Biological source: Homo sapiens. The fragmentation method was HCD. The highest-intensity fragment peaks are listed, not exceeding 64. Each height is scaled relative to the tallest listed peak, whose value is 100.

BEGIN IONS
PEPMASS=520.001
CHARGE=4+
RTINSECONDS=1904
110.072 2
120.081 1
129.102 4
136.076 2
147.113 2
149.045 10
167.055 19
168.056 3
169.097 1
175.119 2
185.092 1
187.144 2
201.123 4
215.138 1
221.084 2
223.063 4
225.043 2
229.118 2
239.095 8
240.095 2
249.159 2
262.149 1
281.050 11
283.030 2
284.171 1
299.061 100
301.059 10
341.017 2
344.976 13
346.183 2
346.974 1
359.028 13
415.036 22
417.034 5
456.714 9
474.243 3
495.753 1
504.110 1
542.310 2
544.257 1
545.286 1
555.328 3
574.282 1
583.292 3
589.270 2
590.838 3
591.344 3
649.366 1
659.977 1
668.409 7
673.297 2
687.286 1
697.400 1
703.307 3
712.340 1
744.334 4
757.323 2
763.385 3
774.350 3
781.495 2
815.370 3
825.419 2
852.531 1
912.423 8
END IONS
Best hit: VEEGHGKLPSMPAAEEMHK 0.90
Mods: none
Chemical formula: C88H141N25O29S2
Intensity explained: 15%
Bond coverage: 10 of 18
Protein match: Protein ITPRID2 (ITPRID2, P28290)
Organism: Homo sapiens
Residues the ladder does not order: E3-H5, G6-M11, E16-M17
Annotated peaks: 147.113 (y(1)); 284.171 (y(2)); 544.257 (y(4)); 673.297 (y(5)); 744.334 (y(6)); 815.370 (y(7)); 912.423 (y(8)); 456.714 (y(8)++); 763.385 (y(14)++); 659.977 (y(18)+++); 229.118 (b(2)); 583.292 (b(11)++); 129.102 (y(1)-H2O); 574.282 (b(11)-H2O++); 201.123 (a(2)); 110.072 (immonium H)